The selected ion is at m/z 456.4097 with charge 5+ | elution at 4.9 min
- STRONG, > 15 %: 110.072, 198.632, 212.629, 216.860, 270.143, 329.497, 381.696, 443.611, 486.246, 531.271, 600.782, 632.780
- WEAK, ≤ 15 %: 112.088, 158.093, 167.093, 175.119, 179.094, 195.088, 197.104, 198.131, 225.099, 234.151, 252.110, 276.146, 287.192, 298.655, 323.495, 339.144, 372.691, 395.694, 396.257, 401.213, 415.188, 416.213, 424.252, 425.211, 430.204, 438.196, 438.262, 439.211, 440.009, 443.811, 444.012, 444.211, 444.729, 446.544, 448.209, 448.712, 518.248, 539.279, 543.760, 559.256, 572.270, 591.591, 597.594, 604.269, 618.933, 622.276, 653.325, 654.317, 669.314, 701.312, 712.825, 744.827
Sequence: [+229.1629]-GHDGGHSHGGDM[+15.9949]SNRPVC[+57.0215]R
Chance of being right: 0.99
Molecular formula: C86[13C]4H141N34[15N]O31S2 | Error: +1.9 ppm | Explained intensity: 65% | Bonds covered: 14 of 18 | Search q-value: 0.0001 | Protein: Serine/threonine-protein phosphatase 1 regulatory subunit 10 (Ppp1r10, O55000) | Position in protein: 827-845 | Species: Rattus norvegicus | Measured neutral mass: 2277.012 Da | Residues the ladder does not order: G10-D11, N14-R15, P16-C18
Peak labels: 175.12 -> y1; 531.27 -> y4; 401.21 -> y6++; 444.73 -> y7++; 518.25 -> y8++; 604.27 -> y10++; 632.78 -> y11++; 701.31 -> y12++; 744.83 -> y13++; 618.93 -> y17+++; 287.19 -> b1; 424.25 -> b2; 212.63 -> b2++; 539.28 -> b3; 270.14 -> b3++; 298.66 -> b4++; 653.33 -> b5; 395.69 -> b6++; 439.21 -> b7++; 622.28 -> b11++; 415.19 -> b11+++; 158.09 -> y1-NH3; 486.25 -> y8-CH4SO++; 572.27 -> y10-CH4SO++; 600.78 -> y11-CH4SO++; 669.31 -> y12-CH4SO++; 712.83 -> y13-CH4SO++; 430.20 -> b7-H2O++; 396.26 -> a2; 443.61 -> precursor-CH4SO^5; 167.09 -> internal GH-CO; 195.09 -> internal GH; 197.10 -> internal HS-CO; 225.10 -> internal HS; 252.11 -> internal GGH; 339.14 -> internal GGHS; 110.07 -> immonium H; 112.09 -> immonium R-NH3; 443.81 -> precursor-CH4SO^5 M+1; 444.01 -> precursor-CH4SO^5 M+2; 444.21 -> precursor-CH4SO^5 M+3

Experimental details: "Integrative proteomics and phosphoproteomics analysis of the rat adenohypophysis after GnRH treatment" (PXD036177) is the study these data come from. The sample was obtained from Rattus norvegicus. Peptides were produced with trypsin as the protease. Fragment spectra were generated by HCD and measured on Q Exactive HF.